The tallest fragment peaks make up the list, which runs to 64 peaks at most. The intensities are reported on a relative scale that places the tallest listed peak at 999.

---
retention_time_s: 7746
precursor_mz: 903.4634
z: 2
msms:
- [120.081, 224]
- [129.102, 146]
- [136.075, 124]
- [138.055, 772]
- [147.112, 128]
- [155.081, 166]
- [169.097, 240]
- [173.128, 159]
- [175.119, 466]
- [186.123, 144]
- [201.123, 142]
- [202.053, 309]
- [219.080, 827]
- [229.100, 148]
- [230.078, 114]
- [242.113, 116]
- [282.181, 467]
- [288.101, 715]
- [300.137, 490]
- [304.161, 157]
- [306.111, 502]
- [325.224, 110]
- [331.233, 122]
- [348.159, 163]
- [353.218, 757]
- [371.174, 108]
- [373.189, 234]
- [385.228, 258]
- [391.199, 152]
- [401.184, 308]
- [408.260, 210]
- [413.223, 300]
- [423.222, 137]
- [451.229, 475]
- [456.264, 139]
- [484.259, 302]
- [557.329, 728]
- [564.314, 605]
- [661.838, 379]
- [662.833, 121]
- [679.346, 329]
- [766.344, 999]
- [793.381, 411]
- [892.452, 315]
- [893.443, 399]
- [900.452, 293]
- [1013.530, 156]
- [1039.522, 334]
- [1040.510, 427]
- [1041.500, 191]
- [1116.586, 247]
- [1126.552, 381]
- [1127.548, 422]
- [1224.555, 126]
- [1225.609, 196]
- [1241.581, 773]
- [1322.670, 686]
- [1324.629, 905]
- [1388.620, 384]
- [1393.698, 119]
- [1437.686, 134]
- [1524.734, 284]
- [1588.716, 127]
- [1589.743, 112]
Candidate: MPALAPPDLPMDPELAK, confident
Modifications: none | Monoisotopic mass: 1804.9103 Da | Backbone bonds with an ion: 10 of 16 | Precursor neutral mass: 1804.912 Da | Peptide ends: one end was not made by the enzyme | Order not shown by the fragments: M1-P2, P7-D8, P10-D12, P13-E14, L15-A16
Peak annotations: 129.102 (y1-H2O) | 147.112 (y1) | 201.123 (y2-NH3) | 229.100 (b2) | 282.181 (internal PAL) | 300.137 (b3) | 331.233 (y3) | 353.218 (internal PALA) | 385.228 (a4) | 413.223 (b4) | 423.222 (internal PPDL) | 456.264 (a5) | 484.259 (b5) | 557.329 (y5) | 661.838 (y12++) | 793.381 (b8) | 900.452 (y8) | 1013.530 (y9) | 1225.609 (y11) | 1322.670 (y12) | 1393.698 (y13)

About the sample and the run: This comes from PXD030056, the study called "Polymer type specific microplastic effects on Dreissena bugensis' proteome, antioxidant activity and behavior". Species: Dreissena rostriformis bugensis. Sample conditions: material: digestive gland. Cleavage enzyme: trypsin. Tandem mass spectra were obtained on Q Exactive HF-X.